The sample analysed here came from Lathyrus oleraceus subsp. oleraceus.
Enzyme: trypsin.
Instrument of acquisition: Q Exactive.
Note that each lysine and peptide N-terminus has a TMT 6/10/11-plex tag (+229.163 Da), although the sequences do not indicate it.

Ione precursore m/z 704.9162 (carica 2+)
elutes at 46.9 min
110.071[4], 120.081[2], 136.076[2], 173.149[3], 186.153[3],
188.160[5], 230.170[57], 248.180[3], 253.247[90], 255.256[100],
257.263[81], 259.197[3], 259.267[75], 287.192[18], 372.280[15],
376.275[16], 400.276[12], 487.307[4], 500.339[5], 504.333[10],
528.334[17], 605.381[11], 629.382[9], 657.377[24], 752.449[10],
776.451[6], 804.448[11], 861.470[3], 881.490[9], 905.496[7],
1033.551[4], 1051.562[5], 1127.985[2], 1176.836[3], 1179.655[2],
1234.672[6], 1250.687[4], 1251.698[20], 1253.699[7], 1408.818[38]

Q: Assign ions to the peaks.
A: {"120.081": "F immonium", "230.170": "intact tag", "259.197": "a1+", "287.192": "b1+", "372.280": "a2+", "376.275": "y1+", "400.276": "b2+", "487.307": "y2-NH3+", "500.339": "a3+", "504.333": "y2+", "528.334": "b3+", "605.381": "y3+", "629.382": "a4+", "657.377": "b4+", "752.449": "y4+", "776.451": "a5+", "804.448": "b5+", "881.490": "y5+", "905.496": "b6+", "1033.551": "b7+", "1408.818": "prec+"}

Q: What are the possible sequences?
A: GLQEFTQK
Confidence in the match: 0.99